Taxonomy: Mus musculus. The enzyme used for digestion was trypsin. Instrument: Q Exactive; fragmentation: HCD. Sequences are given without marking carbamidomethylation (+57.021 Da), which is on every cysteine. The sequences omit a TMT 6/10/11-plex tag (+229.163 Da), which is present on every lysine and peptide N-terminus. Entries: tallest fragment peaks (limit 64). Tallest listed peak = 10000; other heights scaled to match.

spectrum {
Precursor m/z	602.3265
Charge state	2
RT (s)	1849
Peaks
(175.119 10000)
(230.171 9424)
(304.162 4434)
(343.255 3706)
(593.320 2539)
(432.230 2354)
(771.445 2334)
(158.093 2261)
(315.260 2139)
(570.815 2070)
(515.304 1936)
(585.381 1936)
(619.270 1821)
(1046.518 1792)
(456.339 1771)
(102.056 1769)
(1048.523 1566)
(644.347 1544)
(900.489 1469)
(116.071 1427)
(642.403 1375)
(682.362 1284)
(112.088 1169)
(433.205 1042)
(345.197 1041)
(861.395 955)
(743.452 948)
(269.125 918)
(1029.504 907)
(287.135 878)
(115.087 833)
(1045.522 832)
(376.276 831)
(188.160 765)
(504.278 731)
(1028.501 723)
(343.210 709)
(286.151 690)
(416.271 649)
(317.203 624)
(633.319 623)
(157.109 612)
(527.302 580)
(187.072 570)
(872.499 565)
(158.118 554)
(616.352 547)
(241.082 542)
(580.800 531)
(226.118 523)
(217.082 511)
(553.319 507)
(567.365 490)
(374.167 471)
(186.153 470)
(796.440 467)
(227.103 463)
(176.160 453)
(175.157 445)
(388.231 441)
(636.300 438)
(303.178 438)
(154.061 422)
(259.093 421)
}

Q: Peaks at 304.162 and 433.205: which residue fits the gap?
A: The difference is 129.043, which corresponds to glutamate (E), residue mass 129.043.

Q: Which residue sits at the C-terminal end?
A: The residue is arginine (R).

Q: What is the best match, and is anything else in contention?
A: LLEGEEER [secure]

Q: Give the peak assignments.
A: 102.056: E immonium, 112.088: R-NH3 immonium, 157.109: y1-H2O+, 158.093: y1-NH3+, 175.119: y1+, 187.072: int EG, 230.171: intact tag, 241.082: int EE-H2O, 259.093: int EE, 286.151: y2-H2O+, 287.135: y2-NH3+, 304.162: y2+, 315.260: a1+, 343.255: b1+, 433.205: y3+, 456.339: b2+, 585.381: b3+, 593.320: parent-H2O++, 619.270: y5+, 642.403: b4+, 743.452: a5+, 771.445: b5+, 861.395: y7+, 872.499: a6+, 900.489: b6+

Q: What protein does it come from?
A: Prelamin-A/C (Lmna, P48678), residues 379 to 386 (not unique: other genes encoding it, 2).

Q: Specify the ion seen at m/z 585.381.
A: m/z 585.381 is identified as b3+, representing the first 3 residues (LLE), charge 1+.

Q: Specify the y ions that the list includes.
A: y1, y2, y3, y5 and y7.

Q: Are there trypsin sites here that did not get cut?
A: None.